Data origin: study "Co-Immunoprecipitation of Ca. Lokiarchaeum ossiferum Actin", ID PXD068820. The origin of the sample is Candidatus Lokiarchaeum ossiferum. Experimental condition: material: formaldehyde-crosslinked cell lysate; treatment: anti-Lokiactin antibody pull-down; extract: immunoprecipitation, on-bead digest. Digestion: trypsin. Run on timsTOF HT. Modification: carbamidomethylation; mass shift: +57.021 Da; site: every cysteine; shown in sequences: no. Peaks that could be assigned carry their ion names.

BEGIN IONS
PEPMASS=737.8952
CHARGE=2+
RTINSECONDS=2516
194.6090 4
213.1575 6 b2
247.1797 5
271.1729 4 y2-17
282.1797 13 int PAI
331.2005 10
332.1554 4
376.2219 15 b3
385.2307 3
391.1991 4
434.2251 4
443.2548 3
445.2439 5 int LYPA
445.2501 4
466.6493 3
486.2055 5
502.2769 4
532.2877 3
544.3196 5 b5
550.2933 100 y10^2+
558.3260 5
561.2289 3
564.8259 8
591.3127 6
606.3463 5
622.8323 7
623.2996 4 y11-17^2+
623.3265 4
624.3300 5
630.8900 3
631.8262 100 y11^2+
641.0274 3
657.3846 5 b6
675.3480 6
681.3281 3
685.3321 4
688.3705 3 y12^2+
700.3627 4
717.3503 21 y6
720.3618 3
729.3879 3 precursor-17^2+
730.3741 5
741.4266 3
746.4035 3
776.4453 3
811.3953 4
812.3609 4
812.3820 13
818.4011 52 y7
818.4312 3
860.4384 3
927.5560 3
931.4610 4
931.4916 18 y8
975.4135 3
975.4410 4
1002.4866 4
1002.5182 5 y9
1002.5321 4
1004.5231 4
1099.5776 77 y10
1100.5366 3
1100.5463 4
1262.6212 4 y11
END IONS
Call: VLYPAITEGQDIR (prob. 0.99)
Cleavages seen: 7 of 12; Protein: Glutamate--tRNA ligase (NEF87_001985, A0ABY6HQA7); Position in protein: 488-500; Neutral mass: 1473.776 Da; Order taken from the database: E8-R13